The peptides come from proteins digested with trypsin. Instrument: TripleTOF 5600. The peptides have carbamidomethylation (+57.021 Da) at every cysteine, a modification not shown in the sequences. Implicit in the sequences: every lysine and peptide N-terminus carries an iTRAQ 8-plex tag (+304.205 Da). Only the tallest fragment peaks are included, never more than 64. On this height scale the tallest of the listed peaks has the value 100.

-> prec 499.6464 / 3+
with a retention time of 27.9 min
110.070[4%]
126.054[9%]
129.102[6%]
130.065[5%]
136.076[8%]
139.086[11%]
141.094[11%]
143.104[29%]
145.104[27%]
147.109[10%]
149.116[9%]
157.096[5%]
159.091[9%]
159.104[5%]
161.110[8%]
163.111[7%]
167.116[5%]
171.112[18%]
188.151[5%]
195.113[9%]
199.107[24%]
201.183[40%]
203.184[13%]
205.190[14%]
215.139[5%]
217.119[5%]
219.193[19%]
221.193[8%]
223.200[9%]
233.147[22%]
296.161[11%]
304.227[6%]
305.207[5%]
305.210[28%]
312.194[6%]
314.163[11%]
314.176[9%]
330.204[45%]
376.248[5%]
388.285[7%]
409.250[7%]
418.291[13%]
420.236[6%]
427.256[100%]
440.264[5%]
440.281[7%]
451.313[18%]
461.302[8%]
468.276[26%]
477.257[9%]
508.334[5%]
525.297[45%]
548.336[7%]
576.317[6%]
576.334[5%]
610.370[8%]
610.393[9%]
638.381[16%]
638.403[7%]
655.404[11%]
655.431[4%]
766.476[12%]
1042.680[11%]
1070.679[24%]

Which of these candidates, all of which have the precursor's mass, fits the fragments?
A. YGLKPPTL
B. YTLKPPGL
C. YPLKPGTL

Pick A, YGLKPPTL. Matching b and y ions: 7 for A, 1 for B and 2 for C.

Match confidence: firm, 99%
Fragment matches: {"y2 +TL": 233.147, "y3 +P": 330.204, "y4 +P": 427.256, "b1 +Y": 468.276, "b2 +G": 525.297, "b3 +L": 638.381, "b4 +K": 1070.679, "y2-H2O": 215.139, "y3-H2O": 312.194, "y4-H2O": 409.250, "a1": 440.281, "a3": 610.393, "a4": 1042.680, "internal PPT": 296.161, "Imm-Y": 136.076, "cleaved tag": 305.210}